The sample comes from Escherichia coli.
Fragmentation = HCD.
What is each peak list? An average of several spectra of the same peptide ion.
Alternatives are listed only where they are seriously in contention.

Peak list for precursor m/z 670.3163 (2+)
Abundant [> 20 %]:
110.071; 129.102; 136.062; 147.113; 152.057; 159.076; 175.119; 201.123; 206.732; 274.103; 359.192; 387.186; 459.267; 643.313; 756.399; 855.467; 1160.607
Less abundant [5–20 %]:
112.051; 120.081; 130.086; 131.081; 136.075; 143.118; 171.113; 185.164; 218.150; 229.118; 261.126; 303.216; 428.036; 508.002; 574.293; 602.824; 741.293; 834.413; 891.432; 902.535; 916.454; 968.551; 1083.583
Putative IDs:
1) SADIVLS(ph)DANVR - confident, 99%
Elemental formula: C52H91N16O23P | Intensity explained: 50% | Cleavages seen: 7 of 11 | Protein: Lysine-sensitive aspartokinase 3 (lysC, P08660) | Position in protein: 23-34 | Species: Escherichia coli | Residues whose order the peaks leave open: S1-A2, V5-L6, A9-V11
Explained peaks:
mz,ion
131.081,a2
159.076,b2
175.119,y1
201.123,internal-DI-CO
229.118,internal-DI
274.103,b3
359.192,a4
387.186,b4
459.267,y4
574.293,y5
643.313,y6-H3PO4
741.293,y6
756.399,y7-H3PO4
855.467,y8-H3PO4
968.551,y9-H3PO4
1083.583,y10-H3PO4